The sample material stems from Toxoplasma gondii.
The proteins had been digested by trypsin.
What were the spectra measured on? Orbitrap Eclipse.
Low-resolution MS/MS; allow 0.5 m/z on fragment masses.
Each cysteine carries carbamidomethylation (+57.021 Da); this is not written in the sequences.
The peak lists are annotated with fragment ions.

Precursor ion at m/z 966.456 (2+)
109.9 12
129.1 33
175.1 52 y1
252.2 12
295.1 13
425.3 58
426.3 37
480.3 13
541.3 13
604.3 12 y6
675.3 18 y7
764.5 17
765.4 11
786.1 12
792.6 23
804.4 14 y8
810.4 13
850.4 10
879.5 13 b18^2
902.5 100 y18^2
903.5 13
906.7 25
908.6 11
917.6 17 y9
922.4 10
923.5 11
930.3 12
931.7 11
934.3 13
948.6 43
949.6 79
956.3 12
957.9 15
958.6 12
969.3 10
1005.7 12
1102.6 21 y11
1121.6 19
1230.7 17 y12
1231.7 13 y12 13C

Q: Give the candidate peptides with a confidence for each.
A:
#1 KEGNSSVQNALEAGEEGGR - high

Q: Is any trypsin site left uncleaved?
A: 1 missed: after K1.